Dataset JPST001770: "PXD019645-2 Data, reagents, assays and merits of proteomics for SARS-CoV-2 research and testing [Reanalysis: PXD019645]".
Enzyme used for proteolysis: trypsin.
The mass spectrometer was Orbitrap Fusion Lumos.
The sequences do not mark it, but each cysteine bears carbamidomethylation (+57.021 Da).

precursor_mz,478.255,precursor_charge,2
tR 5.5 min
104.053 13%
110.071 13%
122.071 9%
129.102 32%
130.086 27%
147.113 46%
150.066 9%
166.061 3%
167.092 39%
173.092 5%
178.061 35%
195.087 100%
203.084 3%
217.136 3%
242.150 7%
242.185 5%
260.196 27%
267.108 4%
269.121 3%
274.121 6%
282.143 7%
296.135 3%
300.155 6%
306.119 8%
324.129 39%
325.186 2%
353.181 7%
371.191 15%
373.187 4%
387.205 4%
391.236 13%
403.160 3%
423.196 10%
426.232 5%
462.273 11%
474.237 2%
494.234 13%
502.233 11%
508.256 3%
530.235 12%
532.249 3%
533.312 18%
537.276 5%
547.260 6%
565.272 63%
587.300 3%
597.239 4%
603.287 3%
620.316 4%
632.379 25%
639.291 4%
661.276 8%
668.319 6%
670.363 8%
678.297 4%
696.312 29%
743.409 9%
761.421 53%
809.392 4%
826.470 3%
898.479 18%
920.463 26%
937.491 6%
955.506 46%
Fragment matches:
- 147.113: y1 +K
- 260.196: y2 +L
- 391.236: y3 +M
- 462.273: y4 +A
- 533.312: y5 +A
- 632.379: y6 +V
- 761.421: y7 +E
- 898.479: y8 +H
- 195.087: b2 +GH
- 324.129: b3 +E
- 423.196: b4 +V
- 494.234: b5 +A
- 565.272: b6 +A
- 696.312: b7 +M
- 809.392: b8 +L
- 129.102: y1-H2O
- 130.086: y1-NH3
- 242.185: y2-H2O
- 743.409: y7-H2O
- 306.119: b3-H2O
- 547.260: b6-H2O
- 678.297: b7-H2O
- 167.092: a2
- 296.135: a3
- 537.276: a6
- 668.319: a7
- 955.506: parent
- 203.084: int AM
- 242.150: int VAA
- 267.108: int HE
- 274.121: int AAM
- 282.143: int EVA-H2O
- 300.155: int EVA
- 371.191: int EVAA
- 373.187: int VAAM
- 387.205: int AAML
- 104.053: immonium M
- 110.071: immonium H
Possible identities:
  GHEVAAMLK | confident, 99%
Calculated mass: 954.4957 Da | Observed mass: 954.495 Da